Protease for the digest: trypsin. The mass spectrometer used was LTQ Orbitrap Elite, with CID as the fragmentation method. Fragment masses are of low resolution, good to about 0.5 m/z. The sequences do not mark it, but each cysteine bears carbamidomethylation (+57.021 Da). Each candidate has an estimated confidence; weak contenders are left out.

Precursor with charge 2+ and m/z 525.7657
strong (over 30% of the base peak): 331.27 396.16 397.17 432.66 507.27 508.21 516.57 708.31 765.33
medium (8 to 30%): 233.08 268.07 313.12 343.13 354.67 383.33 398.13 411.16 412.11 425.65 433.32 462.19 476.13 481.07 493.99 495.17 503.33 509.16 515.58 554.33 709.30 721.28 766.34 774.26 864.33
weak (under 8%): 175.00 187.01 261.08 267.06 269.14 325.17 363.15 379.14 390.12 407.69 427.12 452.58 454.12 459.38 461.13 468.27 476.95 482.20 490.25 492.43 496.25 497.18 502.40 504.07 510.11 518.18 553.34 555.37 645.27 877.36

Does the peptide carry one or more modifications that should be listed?
Yes, report oxidation on M7.

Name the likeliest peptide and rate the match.
VSVGPTM[+15.9949]STR
Reliability: very strong
Runners-up: none close

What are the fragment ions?
y1 at 175.00, b2 at 187.01, b3-H2O at 268.07, b4-H2O at 325.17, b4 at 343.13, y6++ at 354.67, y3 at 363.15, y7++ at 383.33, y8++ at 432.66, y9++ at 476.13, p-H2O++ at 516.57, y6 at 708.31, y6 M+1 at 709.30, y7 at 765.33, y7 M+1 at 766.34, y8 at 864.33